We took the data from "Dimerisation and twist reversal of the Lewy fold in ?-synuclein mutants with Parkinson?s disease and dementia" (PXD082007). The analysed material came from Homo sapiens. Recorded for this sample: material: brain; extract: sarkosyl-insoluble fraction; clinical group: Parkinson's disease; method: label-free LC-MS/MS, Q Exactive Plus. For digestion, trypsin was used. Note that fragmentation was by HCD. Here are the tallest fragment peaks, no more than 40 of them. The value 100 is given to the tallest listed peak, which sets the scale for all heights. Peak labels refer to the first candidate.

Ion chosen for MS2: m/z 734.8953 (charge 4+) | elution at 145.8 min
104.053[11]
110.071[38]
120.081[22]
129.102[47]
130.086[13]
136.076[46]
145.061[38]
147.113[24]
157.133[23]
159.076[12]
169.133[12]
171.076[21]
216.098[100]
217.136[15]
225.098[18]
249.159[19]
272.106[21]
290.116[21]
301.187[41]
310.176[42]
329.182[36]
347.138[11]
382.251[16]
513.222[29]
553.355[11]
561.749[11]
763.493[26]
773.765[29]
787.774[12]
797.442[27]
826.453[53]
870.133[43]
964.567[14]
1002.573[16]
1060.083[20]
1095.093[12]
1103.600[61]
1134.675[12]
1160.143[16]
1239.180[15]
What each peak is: 147.11 y1 +K | 553.36 y4 +HRL | 763.49 y6 +PL | 382.25 y6(2+) | 964.57 y8 +SN | 1134.68 y10 +GI | 1002.57 y17(2+) | 1060.08 y18(2+) +D | 1103.60 y19(2+) +S | 1160.14 y20(2+) +L | 773.77 y20(3+) | 797.44 y21(3+) +A | 1239.18 y22(2+) +S | 826.45 y22(3+) | 870.13 y23(3+) +M | 145.06 b2 +SG | 216.10 b3 +A | 329.18 b4 +I | 129.10 y1-18 | 130.09 y1-17 | 1095.09 y19-17(2+) | 301.19 a4 | 159.08 internal-SA | 272.11 internal-MSA-18 | 290.12 internal-MSA | 104.05 imm M | 110.07 imm H
Likeliest peptide: SGAIMSALSDTEIQREIGISNPLHRLK - firm
PTMs: none
Precursor mass error: -1.0 ppm
Intensity explained: 73%
Backbone bonds with an ion: 14 of 26